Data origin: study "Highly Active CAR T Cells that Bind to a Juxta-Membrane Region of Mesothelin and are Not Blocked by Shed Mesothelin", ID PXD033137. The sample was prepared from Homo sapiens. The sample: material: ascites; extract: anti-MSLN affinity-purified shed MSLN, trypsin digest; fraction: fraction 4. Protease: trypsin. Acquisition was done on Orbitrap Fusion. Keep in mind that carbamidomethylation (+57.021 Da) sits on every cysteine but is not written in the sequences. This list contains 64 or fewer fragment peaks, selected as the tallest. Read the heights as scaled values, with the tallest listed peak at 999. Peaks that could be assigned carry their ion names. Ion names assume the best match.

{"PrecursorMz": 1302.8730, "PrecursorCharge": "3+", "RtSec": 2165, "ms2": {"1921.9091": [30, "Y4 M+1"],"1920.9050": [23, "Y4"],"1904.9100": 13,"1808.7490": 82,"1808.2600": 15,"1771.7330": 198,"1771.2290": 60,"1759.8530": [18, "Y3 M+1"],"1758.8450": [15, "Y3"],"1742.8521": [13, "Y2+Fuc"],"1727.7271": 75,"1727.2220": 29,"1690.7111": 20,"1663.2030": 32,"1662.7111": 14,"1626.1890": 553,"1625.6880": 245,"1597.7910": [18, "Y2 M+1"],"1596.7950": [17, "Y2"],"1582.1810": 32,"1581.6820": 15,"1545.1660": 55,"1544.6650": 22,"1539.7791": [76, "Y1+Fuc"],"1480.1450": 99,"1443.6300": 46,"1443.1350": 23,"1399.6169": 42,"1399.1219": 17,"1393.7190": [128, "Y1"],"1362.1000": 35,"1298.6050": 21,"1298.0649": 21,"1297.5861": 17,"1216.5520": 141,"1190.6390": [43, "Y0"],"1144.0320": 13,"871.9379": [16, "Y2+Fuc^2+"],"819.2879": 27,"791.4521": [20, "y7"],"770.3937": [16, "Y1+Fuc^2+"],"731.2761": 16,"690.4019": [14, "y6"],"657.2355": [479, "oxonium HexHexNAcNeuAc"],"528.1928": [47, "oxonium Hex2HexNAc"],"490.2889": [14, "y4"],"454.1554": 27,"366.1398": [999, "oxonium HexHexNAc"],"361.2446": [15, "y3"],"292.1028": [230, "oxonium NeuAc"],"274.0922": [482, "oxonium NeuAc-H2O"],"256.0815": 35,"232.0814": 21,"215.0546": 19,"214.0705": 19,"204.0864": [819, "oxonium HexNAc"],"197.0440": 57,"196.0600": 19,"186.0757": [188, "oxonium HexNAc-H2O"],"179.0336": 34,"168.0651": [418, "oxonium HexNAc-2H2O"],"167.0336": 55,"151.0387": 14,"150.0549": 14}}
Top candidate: WN[+2715.9626]VTSLETLK
Estimated confidence: 90%
Calculated monoisotopic mass: 3905.5968 Da; Precursor mass error: +0.1 ppm; Share of listed intensity explained: 64%; Bond coverage: 4 of 9; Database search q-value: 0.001; Protein's organism: Homo sapiens; Measured neutral mass: 3905.597 Da; Residues the ladder does not order: W1-V3, S5-L6, T8-K10